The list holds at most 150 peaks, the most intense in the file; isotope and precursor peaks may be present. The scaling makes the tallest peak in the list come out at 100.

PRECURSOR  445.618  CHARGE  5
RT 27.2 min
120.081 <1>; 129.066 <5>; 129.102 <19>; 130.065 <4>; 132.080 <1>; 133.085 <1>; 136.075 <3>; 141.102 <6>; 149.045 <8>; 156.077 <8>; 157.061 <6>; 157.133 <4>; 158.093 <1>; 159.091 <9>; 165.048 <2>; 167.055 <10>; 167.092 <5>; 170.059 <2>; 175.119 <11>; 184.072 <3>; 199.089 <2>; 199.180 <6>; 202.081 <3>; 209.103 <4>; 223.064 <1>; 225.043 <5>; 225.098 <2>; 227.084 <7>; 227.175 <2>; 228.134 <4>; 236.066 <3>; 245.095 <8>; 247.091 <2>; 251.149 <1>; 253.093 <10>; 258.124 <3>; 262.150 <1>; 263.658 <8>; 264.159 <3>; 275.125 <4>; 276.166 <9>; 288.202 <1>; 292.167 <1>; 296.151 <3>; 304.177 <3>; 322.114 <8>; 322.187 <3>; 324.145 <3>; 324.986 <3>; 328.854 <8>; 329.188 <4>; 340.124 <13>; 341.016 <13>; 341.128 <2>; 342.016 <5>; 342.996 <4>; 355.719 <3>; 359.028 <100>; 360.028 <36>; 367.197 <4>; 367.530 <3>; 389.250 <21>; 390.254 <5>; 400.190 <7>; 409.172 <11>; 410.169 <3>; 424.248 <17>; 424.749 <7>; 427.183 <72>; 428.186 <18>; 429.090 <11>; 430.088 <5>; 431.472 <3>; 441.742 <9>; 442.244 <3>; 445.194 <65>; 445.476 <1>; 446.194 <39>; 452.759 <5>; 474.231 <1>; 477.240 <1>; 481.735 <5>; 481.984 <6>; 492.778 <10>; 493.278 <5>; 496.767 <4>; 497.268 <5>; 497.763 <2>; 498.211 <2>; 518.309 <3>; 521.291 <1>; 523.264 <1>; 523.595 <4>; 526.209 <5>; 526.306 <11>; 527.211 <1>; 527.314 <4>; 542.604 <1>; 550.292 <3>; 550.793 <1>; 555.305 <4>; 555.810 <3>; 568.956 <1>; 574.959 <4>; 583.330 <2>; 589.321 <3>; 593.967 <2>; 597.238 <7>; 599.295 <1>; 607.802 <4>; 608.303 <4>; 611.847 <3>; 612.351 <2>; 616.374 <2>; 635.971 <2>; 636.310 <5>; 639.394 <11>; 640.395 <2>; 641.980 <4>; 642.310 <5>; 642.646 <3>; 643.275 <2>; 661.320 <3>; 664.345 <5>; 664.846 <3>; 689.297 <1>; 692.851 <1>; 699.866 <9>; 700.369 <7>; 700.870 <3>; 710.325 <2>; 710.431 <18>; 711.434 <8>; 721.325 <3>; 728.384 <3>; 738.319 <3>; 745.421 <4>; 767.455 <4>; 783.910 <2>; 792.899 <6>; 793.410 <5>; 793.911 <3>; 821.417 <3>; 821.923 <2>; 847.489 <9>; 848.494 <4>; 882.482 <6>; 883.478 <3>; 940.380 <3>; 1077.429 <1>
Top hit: [Carbamidomethyl]-SGVSDHWALDDHHALHLTR
Match probability: 0.65
Close rivals: SGVSDH[Carbamidomethyl]WALDDHHALHLTR (0.05)
Observed mass: 2223.054 Da
Marked peaks, assuming the first: y1-NH3 (158.093), immonium W (159.091), y1 (175.119), b2-H2O (184.072), b2 (202.081), y4^2 (263.658), y4^2 13C (264.159), y2 (276.166), int(SDH-H2O) (322.114), int(HAL) (322.187), y8^3 (328.854), y8^3 13C (329.188), int(SDH) (340.124), int(SDH) 13C (341.128), y6^2 (355.719), y9^3 (367.197), y9^3 13C (367.530), y3 (389.250), y3 13C (390.254), y7^2 (424.248), y7^2 13C (424.749), y8^2 (492.778), y8^2 13C (493.278), y4 (526.306), y4 13C (527.314), y9^2 (550.292), y9^2 13C (550.793), y10-NH3^2 (599.295), y10^2 (607.802), y10^2 13C (608.303), y5 (639.394), y5 13C (640.395), y16^3 (641.980), y16^3 13C (642.310), y16^3 13C2 (642.646), y11^2 (664.345), y11^2 13C (664.846), b12^2 (689.297), y12^2 (699.866), y12^2 13C (700.369), y12^2 13C2 (700.870), y6 (710.431), y6 13C (711.434), y13^2 (792.899), y7 (847.489), y7 13C (848.494)

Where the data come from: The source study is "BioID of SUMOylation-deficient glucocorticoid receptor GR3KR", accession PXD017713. Origin (species): Homo sapiens. Sample conditions: strain: Flp-In 293 T-REx; material: cells; genotype: BirA*-GR3KR SUMOylation-deficient glucocorticoid receptor (K277,293,703R), tetracycline-inducible; treatment: vehicle (ethanol); time: 6 h; extract: Strep-Tactin biotin pull-down. Cleavage enzyme: trypsin. Note that the data were acquired on LTQ Orbitrap Elite with HCD fragmentation.